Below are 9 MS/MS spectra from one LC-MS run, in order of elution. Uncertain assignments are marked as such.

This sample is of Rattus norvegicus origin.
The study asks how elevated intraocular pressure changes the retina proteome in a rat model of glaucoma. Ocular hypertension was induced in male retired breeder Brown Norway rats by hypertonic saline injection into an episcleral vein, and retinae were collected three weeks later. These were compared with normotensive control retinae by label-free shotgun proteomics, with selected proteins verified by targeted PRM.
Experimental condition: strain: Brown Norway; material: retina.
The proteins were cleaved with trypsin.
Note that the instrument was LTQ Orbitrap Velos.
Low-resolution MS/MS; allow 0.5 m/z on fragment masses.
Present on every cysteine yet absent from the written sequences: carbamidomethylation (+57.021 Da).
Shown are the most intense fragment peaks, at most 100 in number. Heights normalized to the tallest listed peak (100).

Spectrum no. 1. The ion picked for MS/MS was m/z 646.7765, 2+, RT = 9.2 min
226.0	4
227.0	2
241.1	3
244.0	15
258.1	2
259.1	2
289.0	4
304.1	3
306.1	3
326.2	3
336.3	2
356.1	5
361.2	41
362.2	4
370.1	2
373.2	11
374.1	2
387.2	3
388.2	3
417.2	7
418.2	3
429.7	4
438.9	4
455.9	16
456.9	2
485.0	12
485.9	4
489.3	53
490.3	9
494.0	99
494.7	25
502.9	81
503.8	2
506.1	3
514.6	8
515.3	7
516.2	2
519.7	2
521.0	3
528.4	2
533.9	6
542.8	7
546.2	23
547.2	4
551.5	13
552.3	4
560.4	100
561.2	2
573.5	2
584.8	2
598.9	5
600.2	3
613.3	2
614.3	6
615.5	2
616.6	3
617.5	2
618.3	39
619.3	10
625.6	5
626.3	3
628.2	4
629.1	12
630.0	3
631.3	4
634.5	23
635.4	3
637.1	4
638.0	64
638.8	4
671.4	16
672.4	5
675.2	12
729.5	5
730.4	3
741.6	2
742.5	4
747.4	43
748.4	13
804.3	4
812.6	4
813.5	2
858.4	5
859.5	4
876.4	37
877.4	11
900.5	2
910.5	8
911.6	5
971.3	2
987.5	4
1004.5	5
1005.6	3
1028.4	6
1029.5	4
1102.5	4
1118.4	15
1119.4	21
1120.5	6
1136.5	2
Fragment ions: y2 304.1 | y3 361.2 | y4 489.3 | y5 618.3 | y6 747.4 | y7 876.4 | y8 1004.5 | y8^2 502.9 | y9 1119.4 | y9^2 560.4 | b2 289.0 | b3 417.2 | b4 546.2 | b5 675.2 | b6 804.3 | b9 1118.4 | y7-H2O 858.4 | y8-NH3 987.5 | precursor-H2O^2 638.0 | y3 13C 362.2 | y4 13C 490.3 | b4 13C 547.2 | y5 13C 619.3 | y6 13C 748.4 | y7 13C 877.4 | y8 13C 1005.6 | y9 13C 1120.5
Peptide call: (ac)-MDQEEEKGER - 99%
Modifications: acetylation on the N-terminus
Mass error: +2.6 ppm
Share of listed intensity explained: 57%
Protein match: Purkinje cell protein 2 (L7), isoform CRA_b (Pcp2, A6KQ23)
Position in protein: 1-10
Organism: Rattus norvegicus
Neutral mass: 1291.538 Da

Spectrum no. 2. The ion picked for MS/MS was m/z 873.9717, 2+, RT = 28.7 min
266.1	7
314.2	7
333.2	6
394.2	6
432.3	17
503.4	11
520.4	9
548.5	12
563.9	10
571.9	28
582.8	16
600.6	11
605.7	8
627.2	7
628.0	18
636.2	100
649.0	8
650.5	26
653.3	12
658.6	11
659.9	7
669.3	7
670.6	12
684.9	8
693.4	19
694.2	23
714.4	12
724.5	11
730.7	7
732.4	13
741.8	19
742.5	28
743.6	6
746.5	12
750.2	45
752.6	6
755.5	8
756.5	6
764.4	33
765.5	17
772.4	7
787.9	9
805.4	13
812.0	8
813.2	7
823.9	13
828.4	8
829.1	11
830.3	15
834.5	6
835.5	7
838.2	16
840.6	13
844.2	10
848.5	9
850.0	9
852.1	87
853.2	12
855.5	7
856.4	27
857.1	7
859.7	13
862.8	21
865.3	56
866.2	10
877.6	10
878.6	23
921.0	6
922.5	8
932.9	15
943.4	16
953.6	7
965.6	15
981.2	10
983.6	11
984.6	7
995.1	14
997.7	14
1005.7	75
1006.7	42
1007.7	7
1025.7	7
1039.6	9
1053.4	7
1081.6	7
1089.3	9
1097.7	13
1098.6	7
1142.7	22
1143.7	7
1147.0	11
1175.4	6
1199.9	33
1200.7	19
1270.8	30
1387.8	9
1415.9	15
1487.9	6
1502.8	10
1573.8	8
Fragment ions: y3 333.2 | y4 432.3 | y5 503.4 | y6 650.5 | y7 764.4 | y8 877.6 | y9 1005.7 | y10 1142.7 | y10^2 571.9 | y11 1199.9 | y11^2 600.6 | y12 1270.8 | y12^2 636.2 | y13^2 693.4 | y14^2 750.2 | b5 548.5 | b7 742.5 | b9 983.6 | b10 1097.7 | b12^2 658.6 | y7-H2O 746.5 | b7-H2O 724.5 | b9-H2O 965.6 | a5 520.4 | a7 714.4 | precursor-H2O^2 865.3 | b7 13C 743.6 | y7 13C 765.5 | b9 13C 984.6 | y9 13C 1006.7 | b10 13C 1098.6 | y10 13C 1143.7 | y11 13C 1200.7
Peptide call: TFLDAGHKLNFAVASR - 99%
Modifications: none
Mass error: +4.3 ppm
Share of listed intensity explained: 49%
Protein match: Protein disulfide-isomerase A3 (Pdia3, P11598)
Position in protein: 289-304
Organism: Rattus norvegicus
Neutral mass: 1745.929 Da

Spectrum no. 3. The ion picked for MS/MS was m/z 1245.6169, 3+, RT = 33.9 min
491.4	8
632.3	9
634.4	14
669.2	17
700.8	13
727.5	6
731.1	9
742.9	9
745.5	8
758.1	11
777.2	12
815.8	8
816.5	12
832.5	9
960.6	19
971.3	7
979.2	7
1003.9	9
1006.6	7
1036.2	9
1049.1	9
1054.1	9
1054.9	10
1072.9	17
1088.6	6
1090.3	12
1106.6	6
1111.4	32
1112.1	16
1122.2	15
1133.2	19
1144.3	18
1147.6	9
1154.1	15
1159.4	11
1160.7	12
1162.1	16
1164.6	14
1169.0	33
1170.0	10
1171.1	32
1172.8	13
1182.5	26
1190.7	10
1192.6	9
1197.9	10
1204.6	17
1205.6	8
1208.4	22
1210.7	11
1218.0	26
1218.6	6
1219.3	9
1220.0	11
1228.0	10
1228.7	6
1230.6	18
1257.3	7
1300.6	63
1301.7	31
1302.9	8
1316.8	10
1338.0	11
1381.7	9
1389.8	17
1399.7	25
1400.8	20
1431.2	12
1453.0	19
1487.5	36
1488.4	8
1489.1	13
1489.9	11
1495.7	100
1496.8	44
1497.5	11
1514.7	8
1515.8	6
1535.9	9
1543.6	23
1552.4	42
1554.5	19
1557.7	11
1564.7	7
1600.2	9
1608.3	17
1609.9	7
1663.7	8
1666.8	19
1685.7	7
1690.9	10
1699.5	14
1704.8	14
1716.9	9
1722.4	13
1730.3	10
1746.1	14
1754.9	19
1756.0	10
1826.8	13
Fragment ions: y7 832.5 | y11 1300.6 | y12 1399.7 | y13 1514.7 | y13^2 758.1 | y17^2 979.2 | y24^2 1389.8 | y27^2 1552.4 | y30^2 1754.9 | b5 632.3 | b20^2 1169.0 | b21^2 1218.0 | b26^2 1487.5 | b29^2 1666.8 | b30^2 1730.3 | b30^3 1154.1 | b19^2 or b29^3 1111.4 | y11 13C 1301.7 | y12 13C 1400.8 | y13 13C 1515.8
Peptide call: IILYENPNFTGKKMEIVDDDVPSFHAHGYQEK - 90%
Modifications: none
Mass error: +5.4 ppm
Share of listed intensity explained: 29%
Protein match: Beta-crystallin B2 (Crybb2, P62697)
Position in protein: 109-140
Organism: Rattus norvegicus
Neutral mass: 3733.829 Da

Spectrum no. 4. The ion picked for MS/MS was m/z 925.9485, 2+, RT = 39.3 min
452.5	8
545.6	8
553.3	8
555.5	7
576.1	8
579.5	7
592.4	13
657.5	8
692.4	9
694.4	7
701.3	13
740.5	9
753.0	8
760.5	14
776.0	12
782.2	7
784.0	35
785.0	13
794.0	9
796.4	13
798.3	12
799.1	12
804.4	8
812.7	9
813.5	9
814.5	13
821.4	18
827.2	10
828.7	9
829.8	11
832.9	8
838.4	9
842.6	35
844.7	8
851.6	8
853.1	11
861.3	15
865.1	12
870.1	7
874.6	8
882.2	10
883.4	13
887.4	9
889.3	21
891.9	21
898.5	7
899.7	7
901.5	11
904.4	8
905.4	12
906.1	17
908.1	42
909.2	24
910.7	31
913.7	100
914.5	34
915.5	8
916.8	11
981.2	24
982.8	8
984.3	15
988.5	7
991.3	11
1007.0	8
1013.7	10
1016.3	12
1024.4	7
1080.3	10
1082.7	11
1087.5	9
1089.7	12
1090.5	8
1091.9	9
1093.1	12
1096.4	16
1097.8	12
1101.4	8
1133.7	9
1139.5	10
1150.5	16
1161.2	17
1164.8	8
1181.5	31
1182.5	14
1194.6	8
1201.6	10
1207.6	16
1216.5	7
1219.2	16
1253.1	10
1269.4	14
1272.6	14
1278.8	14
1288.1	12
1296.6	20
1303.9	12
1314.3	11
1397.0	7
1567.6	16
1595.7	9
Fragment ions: y5 694.4 | y7 910.7 | y10 1181.5 | y11 1296.6 | y13 1595.7 | b5 555.5 | b11-H2O 1139.5 | precursor-H2O^2 916.8 | y10 13C 1182.5
Peptide call: APSWIDTGLSEMRMEK - 90%
Modifications: none
Mass error: +6.6 ppm
Share of listed intensity explained: 11%
Protein match: Alpha-crystallin B chain (Cryab, P23928)
Position in protein: 57-72
Organism: Rattus norvegicus
Neutral mass: 1849.882 Da

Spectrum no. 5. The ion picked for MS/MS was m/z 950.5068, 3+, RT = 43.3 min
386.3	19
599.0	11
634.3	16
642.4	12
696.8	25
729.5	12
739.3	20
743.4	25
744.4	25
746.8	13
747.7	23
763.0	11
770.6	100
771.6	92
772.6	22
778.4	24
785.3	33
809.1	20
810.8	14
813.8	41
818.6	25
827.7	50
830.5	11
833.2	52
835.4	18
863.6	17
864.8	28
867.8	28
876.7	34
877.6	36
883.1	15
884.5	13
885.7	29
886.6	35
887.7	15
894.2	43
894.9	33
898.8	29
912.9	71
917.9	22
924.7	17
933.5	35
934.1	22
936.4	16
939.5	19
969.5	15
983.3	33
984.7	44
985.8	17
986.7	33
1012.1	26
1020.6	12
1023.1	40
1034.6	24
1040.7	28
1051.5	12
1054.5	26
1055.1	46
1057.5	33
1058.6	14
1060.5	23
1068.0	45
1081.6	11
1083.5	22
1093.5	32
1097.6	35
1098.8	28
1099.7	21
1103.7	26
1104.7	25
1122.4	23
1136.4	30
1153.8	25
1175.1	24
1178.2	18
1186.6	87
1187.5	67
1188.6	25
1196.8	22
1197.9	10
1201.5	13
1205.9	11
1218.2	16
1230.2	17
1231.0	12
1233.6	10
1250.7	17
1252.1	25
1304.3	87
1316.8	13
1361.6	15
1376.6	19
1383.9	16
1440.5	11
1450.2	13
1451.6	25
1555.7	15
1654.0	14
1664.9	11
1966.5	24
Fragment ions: y7 770.6 | y8 885.7 | y9 984.7 | y10 1097.6 | y11 1196.8 | y11^2 599.0 | y20^2 1054.5 | y21^2 1103.7 | b6 743.4 | b7 830.5 | b9 1057.5 | b10 1186.6 | b11^2 642.4 | b15 1654.0 | b15^2 827.7 | b17^2 933.5 | b18^2 983.3 | b19^2 1040.7 | b21^2 1153.8 | b24^3 883.1 | b15-H2O^2 818.6 | b17-H2O^2 924.7 | b23-H2O^2 1250.7 | y9 13C 985.8 | b9 13C 1058.6 | y10 13C 1098.8 | b10 13C 1187.5 | y11 13C 1197.9
Peptide call: DYIDHVSQVEPVDGVVLVDPELVKGK - 90%
Modifications: none
Mass error: +4.5 ppm
Share of listed intensity explained: 32%
Neutral mass: 2848.499 Da

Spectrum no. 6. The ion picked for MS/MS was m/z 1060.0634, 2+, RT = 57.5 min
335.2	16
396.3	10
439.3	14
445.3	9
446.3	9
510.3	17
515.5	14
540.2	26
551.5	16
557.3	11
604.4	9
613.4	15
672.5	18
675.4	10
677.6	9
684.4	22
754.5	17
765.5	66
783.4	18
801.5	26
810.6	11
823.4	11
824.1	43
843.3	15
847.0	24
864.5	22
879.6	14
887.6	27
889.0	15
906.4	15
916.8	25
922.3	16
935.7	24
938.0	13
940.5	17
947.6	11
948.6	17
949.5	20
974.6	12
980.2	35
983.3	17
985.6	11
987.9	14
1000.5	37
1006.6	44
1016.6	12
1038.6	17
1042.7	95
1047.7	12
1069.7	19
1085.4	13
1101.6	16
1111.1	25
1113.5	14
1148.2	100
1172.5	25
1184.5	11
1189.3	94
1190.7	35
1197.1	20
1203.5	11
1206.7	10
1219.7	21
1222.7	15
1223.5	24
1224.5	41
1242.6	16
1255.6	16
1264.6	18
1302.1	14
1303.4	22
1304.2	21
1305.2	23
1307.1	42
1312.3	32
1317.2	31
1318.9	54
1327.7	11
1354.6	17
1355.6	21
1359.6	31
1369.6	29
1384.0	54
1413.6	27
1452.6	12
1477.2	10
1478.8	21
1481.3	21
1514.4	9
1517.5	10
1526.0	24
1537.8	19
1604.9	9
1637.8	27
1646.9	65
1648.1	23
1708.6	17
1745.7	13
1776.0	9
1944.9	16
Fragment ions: y7 765.5 | y8 864.5 | y9 935.7 | y10 1006.6 | y12 1190.7 | y14 1318.9 | y15 1478.8 | y17 1646.9 | y17^2 824.1 | y18 1776.0 | y19^2 938.0 | b7 801.5 | b10 1000.5 | b11 1113.5 | b12 1184.5 | b13 1255.6 | b14 1354.6 | b16 1604.9 | b7-H2O 783.4 | a4 445.3 | a6 613.4 | y17 13C 1648.1
Peptide call: MLVEPACGAALAAVYSGILGR - 99%
Modifications: only the fixed ones
Mass error: +7.4 ppm
Share of listed intensity explained: 26%
Protein match: Serine dehydratase-like (Sdsl, A0A6N3IN21)
Position in protein: 270-290
Organism: Rattus norvegicus
Neutral mass: 2118.112 Da

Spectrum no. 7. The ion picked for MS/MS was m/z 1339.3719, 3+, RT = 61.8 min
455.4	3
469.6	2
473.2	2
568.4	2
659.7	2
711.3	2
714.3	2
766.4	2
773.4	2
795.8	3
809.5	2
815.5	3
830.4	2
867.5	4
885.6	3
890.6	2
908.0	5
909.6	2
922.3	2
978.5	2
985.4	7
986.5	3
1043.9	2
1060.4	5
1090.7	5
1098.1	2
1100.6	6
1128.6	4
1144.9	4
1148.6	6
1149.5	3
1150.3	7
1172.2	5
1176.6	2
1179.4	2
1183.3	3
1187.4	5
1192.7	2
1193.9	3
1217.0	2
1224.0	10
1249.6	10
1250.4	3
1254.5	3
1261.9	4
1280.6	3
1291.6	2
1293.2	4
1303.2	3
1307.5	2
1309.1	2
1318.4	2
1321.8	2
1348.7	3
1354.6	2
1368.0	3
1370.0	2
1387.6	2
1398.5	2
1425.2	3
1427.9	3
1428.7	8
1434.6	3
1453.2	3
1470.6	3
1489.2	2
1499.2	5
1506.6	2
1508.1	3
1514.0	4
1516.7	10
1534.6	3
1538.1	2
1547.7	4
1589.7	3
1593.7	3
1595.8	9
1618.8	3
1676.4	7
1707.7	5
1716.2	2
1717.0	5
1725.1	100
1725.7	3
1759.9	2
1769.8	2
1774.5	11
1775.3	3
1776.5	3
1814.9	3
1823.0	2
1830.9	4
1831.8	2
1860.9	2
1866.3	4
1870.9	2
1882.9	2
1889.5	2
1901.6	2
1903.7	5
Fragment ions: y9 985.4 | y10 1148.6 | y11 1249.6 | y12 1348.7 | y16 1759.9 | y29^2 1618.8 | y30^2 1676.4 | y31^2 1725.1 | y32^2 1774.5 | b5 568.4 | b27^2 1516.7 | y9 13C 986.5 | y10 13C 1149.5 | y11 13C 1250.4
Peptide call: IIELVPDGAPYITCITKEENIANIVTYPDDGLIDLK - 90%
Modifications: only the fixed ones
Mass error: +4.7 ppm
Share of listed intensity explained: 39%
Neutral mass: 4015.094 Da

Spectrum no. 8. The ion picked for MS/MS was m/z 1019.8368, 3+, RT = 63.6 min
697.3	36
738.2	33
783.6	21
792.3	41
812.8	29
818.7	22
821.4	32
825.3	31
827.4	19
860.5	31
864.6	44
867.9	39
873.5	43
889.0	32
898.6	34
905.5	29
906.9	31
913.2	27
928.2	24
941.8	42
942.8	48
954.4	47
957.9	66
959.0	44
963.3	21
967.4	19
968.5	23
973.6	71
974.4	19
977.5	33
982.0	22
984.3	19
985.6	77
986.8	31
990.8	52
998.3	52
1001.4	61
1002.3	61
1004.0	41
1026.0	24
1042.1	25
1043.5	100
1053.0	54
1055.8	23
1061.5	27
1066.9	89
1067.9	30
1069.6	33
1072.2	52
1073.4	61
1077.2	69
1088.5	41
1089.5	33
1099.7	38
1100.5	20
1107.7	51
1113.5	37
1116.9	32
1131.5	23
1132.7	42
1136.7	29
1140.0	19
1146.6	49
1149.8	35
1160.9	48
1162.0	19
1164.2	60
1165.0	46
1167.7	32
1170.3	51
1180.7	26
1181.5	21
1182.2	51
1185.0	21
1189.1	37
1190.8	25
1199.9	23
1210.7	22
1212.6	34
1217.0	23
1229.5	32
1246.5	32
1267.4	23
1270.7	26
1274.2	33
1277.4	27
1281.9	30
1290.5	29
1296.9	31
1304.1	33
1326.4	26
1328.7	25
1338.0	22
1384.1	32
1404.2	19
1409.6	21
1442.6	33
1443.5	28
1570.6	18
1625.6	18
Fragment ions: y7 792.3 | y8 905.5 | y11 1326.4 | y17^2 985.6 | y18^2 1043.5 | y19^2 1099.7 | y23^2 1338.0 | b7 697.3 | b8 860.5 | b9 973.6 | b10 1088.5 | b19^2 1077.2 | b26^2 1442.6 | b9 13C 974.4 | b10 13C 1089.5
Peptide call: AQAILAEYLDPQGTLFCNFLDQGM(ox)VAR - 90%
Modifications: oxidation on M24
Mass error: +4.9 ppm
Share of listed intensity explained: 19%
Protein match: Rhodopsin kinase GRK1 (Grk1, Q63651)
Position in protein: 107-133
Organism: Rattus norvegicus
Neutral mass: 3056.489 Da

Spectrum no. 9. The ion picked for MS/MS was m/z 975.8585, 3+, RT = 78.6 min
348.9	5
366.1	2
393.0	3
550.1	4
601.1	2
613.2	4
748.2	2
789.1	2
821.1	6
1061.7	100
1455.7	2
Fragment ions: y9 1061.7
Peptide call: SLPLQPGIYIPEGDTDAPEKFRGLGVR - 60%; or another sequence or form - 40%
Neutral mass: 2924.554 Da